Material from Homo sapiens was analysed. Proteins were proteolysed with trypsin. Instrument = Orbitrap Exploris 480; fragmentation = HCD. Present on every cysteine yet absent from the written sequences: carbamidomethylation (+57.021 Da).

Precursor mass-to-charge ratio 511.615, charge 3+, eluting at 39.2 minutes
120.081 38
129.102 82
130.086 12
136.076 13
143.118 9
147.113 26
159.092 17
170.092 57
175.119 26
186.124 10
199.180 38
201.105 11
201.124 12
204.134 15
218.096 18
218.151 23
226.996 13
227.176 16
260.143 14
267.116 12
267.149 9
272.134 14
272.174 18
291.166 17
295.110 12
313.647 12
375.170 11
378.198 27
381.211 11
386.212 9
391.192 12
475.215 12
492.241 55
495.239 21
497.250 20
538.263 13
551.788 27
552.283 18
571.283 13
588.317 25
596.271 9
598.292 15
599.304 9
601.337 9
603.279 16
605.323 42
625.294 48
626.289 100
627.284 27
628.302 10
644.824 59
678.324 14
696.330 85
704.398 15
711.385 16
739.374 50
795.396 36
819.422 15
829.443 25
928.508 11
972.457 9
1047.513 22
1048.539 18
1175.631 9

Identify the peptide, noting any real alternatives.
1. ILMKDIDVLNSSGK, 0.99

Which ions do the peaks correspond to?
147.11 [y1], 204.13 [y2], 291.17 [y3], 378.20 [y4], 492.24 [y5], 605.32 [y6], 704.40 [y7], 819.42 [y8], 1175.63 [y11], 588.32 [y11^2+], 227.18 [b2], 601.34 [b5], 829.44 [b7], 129.10 [y1-H2O], 130.09 [y1-NH3], 186.12 [y2-H2O], 475.22 [y5-NH3], 199.18 [a2], 375.17 [int. MKD]

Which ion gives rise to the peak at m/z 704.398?
m/z 704.398 is labelled y7, which refers to the last 7 residues (VLNSSGK), charge 1+.

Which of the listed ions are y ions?
y1, y2, y3, y4, y5, y6, y7, y8 and y11.